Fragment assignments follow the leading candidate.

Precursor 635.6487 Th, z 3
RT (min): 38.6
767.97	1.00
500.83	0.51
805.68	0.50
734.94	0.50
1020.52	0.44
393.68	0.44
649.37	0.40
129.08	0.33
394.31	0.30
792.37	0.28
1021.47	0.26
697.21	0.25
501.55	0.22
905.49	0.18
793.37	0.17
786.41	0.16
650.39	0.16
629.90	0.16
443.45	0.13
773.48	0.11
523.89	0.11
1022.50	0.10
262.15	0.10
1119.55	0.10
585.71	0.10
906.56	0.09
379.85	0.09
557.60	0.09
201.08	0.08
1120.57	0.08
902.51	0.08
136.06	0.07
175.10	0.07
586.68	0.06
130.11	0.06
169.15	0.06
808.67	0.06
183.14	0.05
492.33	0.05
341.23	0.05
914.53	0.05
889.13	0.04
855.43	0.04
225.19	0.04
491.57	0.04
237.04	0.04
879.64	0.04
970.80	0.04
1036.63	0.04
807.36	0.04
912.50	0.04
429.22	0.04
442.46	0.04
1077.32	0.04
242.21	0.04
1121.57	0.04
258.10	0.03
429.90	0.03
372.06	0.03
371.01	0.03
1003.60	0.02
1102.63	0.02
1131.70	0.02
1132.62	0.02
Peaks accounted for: 175.10 [y1], 792.37 [y6], 905.49 [y7], 1020.52 [y8], 1119.55 [y9], 649.37 [b5], 786.41 [b6], 393.68 [b6++], 443.45 [b7++], 500.83 [b8++], 557.60 [b9++], 585.71 [b10++], 129.08 [a1], 629.90 [p-H2O+++], 136.06 [immonium Y], 650.39 [b5 13C], 906.56 [y7 13C], 1021.47 [y8 13C], 1120.57 [y9 13C]
Peptide: RYTVEHVDLGAYYYR
Match confidence: high
Alternative assignments: none
Modifications: none | Molecular formula: C88H125N23O25 | Precursor mass error: +1.3 ppm | Intensity explained: 46% | Bond coverage: 7 of 14 | Source protein: Signal-induced proliferation-associated 1-like protein 1 (Sipa1l1, Q8C0T5) | Protein positions: 479-493 | Measured neutral mass: 1903.924 Da | Stretches of unproven order: R1-E5, A11-Y14

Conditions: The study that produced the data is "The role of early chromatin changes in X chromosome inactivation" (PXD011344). The specimen is from Mus musculus. Sample conditions: strain: TX1072 female embryonic stem cell line or derived clone; material: embryonic stem cell nuclear extract; extract: anti-FLAG immunoprecipitation, on-bead digest. Enzyme: trypsin. Acquired on Orbitrap Fusion with HCD. Fragments were measured at unit resolution, so match them within 0.5 m/z.